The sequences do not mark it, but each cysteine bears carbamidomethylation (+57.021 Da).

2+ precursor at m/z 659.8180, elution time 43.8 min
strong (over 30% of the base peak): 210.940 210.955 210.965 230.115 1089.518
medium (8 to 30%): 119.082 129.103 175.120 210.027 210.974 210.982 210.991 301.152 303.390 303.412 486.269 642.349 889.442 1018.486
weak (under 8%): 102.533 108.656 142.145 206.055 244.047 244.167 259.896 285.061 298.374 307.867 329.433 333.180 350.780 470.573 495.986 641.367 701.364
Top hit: TQAESTNTPVDR (0.99)
Elemental formula: C52H87N17O23; Calculated mass: 1317.6161 Da; Mass error: +4.1 ppm; Cleavages seen: 6 of 11; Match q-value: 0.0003; Precursor neutral mass: 1317.621 Da; Order not fixed by the main ion series: T1-Q2, S5-T6, N7-T8, P9-D11
Fragment ions: 175.12 (y1), 230.12 (b2), 301.15 (b3), 486.27 (y4), 701.36 (y6), 889.44 (y8), 1018.49 (y9), 1089.52 (y10)

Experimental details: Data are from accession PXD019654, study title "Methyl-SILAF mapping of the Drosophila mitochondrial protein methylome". The sample under study is from Drosophila melanogaster. Peptides were generated by digestion with trypsin. Fragmentation was carried out by HCD.